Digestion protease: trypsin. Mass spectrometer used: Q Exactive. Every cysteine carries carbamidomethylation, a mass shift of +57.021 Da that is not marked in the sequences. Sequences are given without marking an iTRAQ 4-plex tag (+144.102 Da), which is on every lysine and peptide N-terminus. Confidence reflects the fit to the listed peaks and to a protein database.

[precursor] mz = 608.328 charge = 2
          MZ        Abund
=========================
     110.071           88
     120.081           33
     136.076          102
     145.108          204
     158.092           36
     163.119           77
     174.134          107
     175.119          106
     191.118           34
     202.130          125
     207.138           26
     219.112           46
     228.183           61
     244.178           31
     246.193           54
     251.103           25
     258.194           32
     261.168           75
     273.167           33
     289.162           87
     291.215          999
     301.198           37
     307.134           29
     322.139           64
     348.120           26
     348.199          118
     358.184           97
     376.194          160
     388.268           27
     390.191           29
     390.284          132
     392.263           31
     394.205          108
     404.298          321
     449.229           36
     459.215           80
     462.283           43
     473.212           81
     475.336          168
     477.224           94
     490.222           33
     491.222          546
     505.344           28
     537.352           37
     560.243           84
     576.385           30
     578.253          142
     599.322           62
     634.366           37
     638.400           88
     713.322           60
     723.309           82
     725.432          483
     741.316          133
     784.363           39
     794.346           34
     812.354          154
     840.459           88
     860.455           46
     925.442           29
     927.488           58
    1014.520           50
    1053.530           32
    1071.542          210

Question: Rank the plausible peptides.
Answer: GSSN(+0.98)SYAIK (prob. 0.99)

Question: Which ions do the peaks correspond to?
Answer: 136.076 [Y immonium]; 145.108 [tag ion]; 174.134 [a1]; 202.130 [b1]; 251.103 [internal SY]; 261.168 [a2]; 289.162 [b2]; 291.215 [y1]; 322.139 [internal SYA]; 348.199 [a3]; 358.184 [b3-H2O]; 376.194 [b3]; 404.298 [y2]; 473.212 [b4-H2O]; 475.336 [y3]; 491.222 [b4]; 560.243 [b5-H2O]; 578.253 [b5]; 599.322 [parent-H2O^2]; 638.400 [y4]; 713.322 [a6]; 723.309 [b6-H2O]; 725.432 [y5]; 741.316 [b6]; 784.363 [a7]; 794.346 [b7-H2O]; 812.354 [b7]; 840.459 [y6]; 925.442 [b8]; 927.488 [y7]; 1014.520 [y8]